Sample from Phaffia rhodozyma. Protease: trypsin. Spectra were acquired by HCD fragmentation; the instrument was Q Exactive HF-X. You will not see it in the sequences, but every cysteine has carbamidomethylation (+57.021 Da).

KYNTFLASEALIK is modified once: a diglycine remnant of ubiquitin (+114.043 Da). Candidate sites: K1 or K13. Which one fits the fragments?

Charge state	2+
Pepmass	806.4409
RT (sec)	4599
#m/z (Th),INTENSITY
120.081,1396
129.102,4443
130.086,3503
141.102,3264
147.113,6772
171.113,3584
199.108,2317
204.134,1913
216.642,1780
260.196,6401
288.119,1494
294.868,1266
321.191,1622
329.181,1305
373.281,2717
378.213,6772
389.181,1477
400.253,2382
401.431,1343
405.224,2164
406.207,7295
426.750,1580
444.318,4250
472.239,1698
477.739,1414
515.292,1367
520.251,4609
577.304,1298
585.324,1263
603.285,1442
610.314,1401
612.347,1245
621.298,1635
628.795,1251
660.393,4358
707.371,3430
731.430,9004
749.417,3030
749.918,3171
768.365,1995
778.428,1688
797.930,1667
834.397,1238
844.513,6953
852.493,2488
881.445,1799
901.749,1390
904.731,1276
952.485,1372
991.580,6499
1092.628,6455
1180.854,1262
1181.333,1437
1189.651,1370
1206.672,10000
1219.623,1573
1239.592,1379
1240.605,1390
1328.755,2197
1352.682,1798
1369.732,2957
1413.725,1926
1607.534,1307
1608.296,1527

K1 carries the modification: K(gg)YNTFLASEALIK. The ions y1 at 147.113, y7 at 731.430 and y8 at 844.513 fit K1 and not K13.

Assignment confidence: firm
Marked peaks: F immonium at 120.08, y1-H2O at 129.10, y1-NH3 at 130.09, y1 at 147.11, y2 at 260.20, int ASE at 288.12, y3 at 373.28, a2 at 378.21, b2-NH3 at 389.18, b2 at 406.21, y4 at 444.32, b3 at 520.25, b4-H2O at 603.29, b4 at 621.30, y6 at 660.39, y7 at 731.43, b5 at 768.37, precursor-NH3^2+ at 797.93, y8 at 844.51, b6 at 881.45, b7 at 952.49, y9 at 991.58, y10 at 1092.63, y11-NH3 at 1189.65, y11 at 1206.67, b10 at 1239.59, b10 isotope at 1240.61, b11 at 1352.68, y12 at 1369.73